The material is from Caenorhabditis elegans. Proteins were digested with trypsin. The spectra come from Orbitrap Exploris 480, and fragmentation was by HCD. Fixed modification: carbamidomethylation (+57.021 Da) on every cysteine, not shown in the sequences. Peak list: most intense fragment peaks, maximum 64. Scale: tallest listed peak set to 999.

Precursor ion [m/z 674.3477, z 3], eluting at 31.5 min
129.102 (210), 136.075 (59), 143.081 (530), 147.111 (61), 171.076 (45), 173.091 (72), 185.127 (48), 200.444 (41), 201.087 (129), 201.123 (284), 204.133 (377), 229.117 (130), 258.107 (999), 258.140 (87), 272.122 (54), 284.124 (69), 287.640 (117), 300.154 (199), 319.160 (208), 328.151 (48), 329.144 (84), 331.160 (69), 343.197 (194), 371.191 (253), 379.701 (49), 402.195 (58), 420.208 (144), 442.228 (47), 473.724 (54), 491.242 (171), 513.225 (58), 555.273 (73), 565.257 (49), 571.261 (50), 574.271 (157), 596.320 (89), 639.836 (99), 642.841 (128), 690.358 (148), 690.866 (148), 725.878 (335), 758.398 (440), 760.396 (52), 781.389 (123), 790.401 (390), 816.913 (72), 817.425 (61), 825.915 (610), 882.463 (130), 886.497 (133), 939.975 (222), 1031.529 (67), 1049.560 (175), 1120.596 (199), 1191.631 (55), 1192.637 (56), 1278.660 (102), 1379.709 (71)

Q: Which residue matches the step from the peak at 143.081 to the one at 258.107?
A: Gap of 115.026 observed, consistent with residue mass 115.027 for aspartate (D).

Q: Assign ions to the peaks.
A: 147.111 is y1+, 204.133 is y2+, 319.160 is y3+, 420.208 is y4+, 491.242 is y5+, 758.398 is y8+, 379.701 is y8++, 886.497 is y9+, 1049.560 is y10+, 1120.596 is y11+, 1191.631 is y12+, 596.320 is y12++, 1278.660 is y13+, 639.836 is y13++, 1379.709 is y14+, 690.358 is y14++, 725.878 is y15++, 790.401 is y16++, 825.915 is y17++, 882.463 is y18++, 939.975 is y19++, 143.081 is b2+, 258.107 is b3+, 371.191 is b4+, 442.228 is b5+, 129.102 is y1-H2O+, 402.195 is y4-H2O+, 781.389 is y16-H2O++, 816.913 is y17-H2O++, 343.197 is a4+, 173.091 is int AT, 185.127 is int LA, 201.087 is int AE, 201.123 is int DL-CO, 229.117 is int DL, 272.122 is int AEA, 300.154 is int ADL, 331.160 is int ATSA, 555.273 is int PAVATN(+0.98), 136.075 is Y immonium, 690.866 is y14++ 13C, 1192.637 is y12+ 13C

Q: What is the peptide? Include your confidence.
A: AADLAEATSAAYKPAVATN(+0.98)GK (probable)

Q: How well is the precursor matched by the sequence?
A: Using the theoretical m/z of 674.3444, one obtains an error of +4.9 ppm.

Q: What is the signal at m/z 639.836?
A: For m/z 639.836, the assignment is y13++: the last 13 residues (SAAYKPAVATNGK), charge 2+.

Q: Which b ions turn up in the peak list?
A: b2, b3, b4 and b5.